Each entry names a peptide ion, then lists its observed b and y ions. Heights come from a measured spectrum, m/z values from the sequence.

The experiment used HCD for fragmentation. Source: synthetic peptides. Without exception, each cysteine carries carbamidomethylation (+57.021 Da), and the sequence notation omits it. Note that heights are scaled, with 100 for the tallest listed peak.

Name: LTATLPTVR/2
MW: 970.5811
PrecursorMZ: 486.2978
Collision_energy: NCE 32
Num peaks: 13
175.12 25 y1
215.14 22 b2
236.65 4 y4++
274.19 2 y2
293.19 1 y5++
375.24 2 y3
387.22 5 b4
472.29 81 y4
500.31 1 b5
585.37 22 y5
686.42 46 y6
757.46 100 y7
858.50 38 y8

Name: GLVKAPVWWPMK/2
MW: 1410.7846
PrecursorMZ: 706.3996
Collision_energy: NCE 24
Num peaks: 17
147.11 12 y1
171.11 5 b2
270.18 15 b3
375.21 57 y3
398.28 11 b4
469.31 57 b5
561.29 12 y4
571.81 37 y9++
621.35 25 y10++
665.43 3 b7
747.36 5 y5
851.51 12 b8
943.49 100 y7
1014.52 60 y8
1037.59 35 b9
1142.62 19 y9
1241.69 3 y10

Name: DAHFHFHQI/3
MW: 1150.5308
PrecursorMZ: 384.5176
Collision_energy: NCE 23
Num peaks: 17
132.10 40 y1
187.07 18 b2
260.16 19 y2
304.63 21 b5++
324.13 27 b3
397.22 6 y3
414.71 21 y6++
446.70 93 b7++
471.20 9 b4
483.24 91 y7++
510.73 100 b8++
518.76 22 y8++
544.29 20 y4
608.26 20 b5
681.35 11 y5
755.33 33 b6
892.38 34 b7

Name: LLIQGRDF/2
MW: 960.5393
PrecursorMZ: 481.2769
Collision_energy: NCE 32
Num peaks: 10
227.18 36 b2
281.11 1 y2
311.65 2 y5++
340.26 2 b3
368.19 4 y6++
437.21 1 y3
494.24 34 y4
622.29 69 y5
735.38 100 y6
848.46 19 y7

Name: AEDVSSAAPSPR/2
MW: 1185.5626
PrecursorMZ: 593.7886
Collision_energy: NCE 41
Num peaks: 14
175.12 10 y1
201.09 75 b2
272.17 15 y2
316.11 84 b3
343.19 2 y7++
359.20 5 y3
415.18 2 b4
456.26 43 y4
527.29 28 y5
598.33 25 y6
685.36 40 y7
772.39 100 y8
871.46 15 y9
986.49 23 y10

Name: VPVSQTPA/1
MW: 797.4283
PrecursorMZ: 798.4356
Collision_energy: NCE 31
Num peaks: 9
187.11 63 y2
197.13 56 b2
288.16 21 y3
296.20 31 b3
383.23 23 b4
416.21 16 y4
511.29 54 b5
612.34 100 b6
699.37 16 y7

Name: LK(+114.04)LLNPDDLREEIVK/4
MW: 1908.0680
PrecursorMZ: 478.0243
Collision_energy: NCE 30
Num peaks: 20
147.11 18 y1
246.18 7 y2
348.72 1 b5++
356.23 14 b2
359.27 2 y3
405.22 33 y10+++
443.77 27 y7++
469.31 22 b3
501.28 11 y8++
558.80 17 y9++
582.40 16 b4
599.34 3 y14+++
607.32 100 y10++
617.35 1 y5
664.35 18 y11++
696.44 5 b5
720.89 3 y12++
777.43 3 y13++
886.54 2 y7
1116.59 1 y9